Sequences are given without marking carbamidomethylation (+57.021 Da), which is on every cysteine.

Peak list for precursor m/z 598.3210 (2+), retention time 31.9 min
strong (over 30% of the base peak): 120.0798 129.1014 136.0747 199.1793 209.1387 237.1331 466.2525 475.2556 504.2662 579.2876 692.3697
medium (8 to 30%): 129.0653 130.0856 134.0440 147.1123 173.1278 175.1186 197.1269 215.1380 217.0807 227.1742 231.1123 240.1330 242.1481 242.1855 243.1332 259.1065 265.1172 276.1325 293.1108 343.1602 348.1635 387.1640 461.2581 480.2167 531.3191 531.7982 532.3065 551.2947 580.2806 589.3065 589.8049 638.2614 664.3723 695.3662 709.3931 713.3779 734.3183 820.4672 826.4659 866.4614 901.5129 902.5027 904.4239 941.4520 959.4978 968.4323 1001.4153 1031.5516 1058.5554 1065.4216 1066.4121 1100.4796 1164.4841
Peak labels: 134.0440 -> y1 | 504.2662 -> y4 | 959.4978 -> y8 | 237.1331 -> b2 | 480.2167 -> b4 | 579.2876 -> b5 | 692.3697 -> b6 | 820.4672 -> b7 | 475.2556 -> b8^2+ | 531.7982 -> b9^2+ | 348.1635 -> b3-18 | 466.2525 -> b8-18^2+ | 209.1387 -> a2 | 664.3723 -> a6 | 589.3065 -> precursor-18^2+ | 589.8049 -> precursor-17^2+ | 343.1602 -> int VEN
Putative peptide: HVENVLKELD
Probability correct: 99%
Chemical formula: C52H86N14O18; Calculated monoisotopic mass: 1194.6245 Da; Matched intensity: 39%; Backbone bonds with an ion: 7 of 9; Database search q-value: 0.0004; Neutral mass: 1194.627 Da; Order not shown by the fragments: H1-V2, E3-N4

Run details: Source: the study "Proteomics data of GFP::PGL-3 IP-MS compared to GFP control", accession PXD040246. The specimen is from Caenorhabditis elegans. Experimental condition: material: embryos; treatment: heat stress (26 °C); extract: GFP-Trap immunoprecipitation. Enzymatic digestion was performed using trypsin. The instrument in this experiment was Orbitrap Exploris 480; ions were fragmented by HCD.